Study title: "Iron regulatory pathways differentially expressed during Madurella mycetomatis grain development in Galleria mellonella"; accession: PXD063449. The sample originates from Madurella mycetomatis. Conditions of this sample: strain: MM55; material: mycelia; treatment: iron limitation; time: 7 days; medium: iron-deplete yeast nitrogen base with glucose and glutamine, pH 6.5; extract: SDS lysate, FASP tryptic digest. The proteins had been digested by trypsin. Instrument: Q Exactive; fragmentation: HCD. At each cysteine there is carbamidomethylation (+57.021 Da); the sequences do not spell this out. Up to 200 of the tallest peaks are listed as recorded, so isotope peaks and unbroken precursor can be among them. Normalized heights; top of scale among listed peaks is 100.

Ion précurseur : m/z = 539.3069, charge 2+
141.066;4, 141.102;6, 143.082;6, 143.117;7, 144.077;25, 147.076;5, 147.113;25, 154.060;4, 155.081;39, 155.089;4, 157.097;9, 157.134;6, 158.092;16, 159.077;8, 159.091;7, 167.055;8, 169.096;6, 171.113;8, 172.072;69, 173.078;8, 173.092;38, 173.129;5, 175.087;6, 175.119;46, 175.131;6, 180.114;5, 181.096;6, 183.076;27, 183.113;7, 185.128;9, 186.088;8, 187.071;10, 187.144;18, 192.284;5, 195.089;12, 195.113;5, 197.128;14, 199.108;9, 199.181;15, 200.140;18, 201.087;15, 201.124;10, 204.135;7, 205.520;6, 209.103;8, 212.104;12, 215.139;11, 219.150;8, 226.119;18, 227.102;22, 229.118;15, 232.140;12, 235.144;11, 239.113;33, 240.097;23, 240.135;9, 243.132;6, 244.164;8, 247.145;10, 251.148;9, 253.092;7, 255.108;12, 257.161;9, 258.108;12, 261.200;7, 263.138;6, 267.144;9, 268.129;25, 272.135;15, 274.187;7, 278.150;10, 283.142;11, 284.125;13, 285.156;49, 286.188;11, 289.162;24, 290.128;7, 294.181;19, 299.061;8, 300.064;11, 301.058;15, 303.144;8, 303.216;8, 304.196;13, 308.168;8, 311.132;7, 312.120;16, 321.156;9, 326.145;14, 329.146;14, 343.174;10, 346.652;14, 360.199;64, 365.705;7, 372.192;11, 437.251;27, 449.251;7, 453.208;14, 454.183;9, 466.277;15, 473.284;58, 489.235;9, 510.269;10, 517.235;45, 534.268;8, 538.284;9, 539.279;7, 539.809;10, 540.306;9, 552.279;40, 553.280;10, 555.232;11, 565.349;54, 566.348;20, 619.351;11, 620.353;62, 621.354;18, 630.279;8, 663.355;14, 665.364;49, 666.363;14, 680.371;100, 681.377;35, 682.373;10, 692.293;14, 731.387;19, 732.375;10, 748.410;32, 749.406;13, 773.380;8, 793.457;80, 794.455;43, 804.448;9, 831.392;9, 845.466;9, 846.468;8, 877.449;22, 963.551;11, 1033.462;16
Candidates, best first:
* NGLIDVYRK | high, 99%
Modified residues: none; Explained intensity: 29%; Backbone bonds with an ion: 8 of 8; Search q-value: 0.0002; Taxon: Madurella mycetomatis; Residues the ladder does not order: none
Ions assigned: 680.371 y5 | 793.457 y6 | 172.072 b2 | 473.284 y8-H2O 2+ | 565.349 y4 | 285.156 b3 | 794.455 y6 13C | 681.377 y5 13C | 268.129 b3-NH3 | 147.113 y1 | 144.077 a2 | 566.348 y4 13C | 466.277 y3 | 963.551 y8 | 286.188 y2-NH3 | 267.144 b3-H2O | 257.161 a3 | 534.268 DVYR internal | 303.216 y2 | 449.251 y3-NH3 | 154.060 b2-H2O